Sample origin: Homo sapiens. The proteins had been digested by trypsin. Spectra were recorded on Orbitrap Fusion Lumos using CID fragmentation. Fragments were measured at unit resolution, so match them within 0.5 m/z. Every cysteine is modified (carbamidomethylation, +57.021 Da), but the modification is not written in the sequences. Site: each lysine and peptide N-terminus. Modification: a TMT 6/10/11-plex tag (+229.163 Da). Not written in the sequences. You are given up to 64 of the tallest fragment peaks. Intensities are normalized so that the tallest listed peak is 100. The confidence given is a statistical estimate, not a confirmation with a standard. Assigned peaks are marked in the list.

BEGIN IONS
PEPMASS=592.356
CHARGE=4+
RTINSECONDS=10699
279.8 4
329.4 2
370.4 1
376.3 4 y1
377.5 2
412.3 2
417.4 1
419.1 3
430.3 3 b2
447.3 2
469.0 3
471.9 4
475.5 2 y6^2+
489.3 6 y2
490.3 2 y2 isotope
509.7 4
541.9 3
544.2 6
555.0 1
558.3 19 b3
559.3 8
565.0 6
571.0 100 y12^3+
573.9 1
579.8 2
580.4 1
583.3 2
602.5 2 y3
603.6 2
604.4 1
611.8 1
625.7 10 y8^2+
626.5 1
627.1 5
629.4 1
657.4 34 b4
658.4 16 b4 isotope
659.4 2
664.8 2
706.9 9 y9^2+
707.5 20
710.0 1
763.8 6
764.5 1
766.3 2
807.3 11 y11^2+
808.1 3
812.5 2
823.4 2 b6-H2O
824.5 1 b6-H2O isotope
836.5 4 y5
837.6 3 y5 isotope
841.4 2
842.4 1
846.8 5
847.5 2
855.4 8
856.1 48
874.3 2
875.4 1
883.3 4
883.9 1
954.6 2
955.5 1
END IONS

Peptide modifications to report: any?
Nope.

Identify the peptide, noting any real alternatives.
SLQVPSIYYHLPHLLK
Estimated confidence: 99%

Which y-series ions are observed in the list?
y1, y2, y3, y5, y6, y8, y9, y11 and y12.

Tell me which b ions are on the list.
b2, b3 and b4.

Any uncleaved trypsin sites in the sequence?
None present.

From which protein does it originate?
Alpha-1,3-mannosyl-glycoprotein 4-beta-N-acetylglucosaminyltransferase A (MGAT4A, Q9UM21), residues 102 to 117.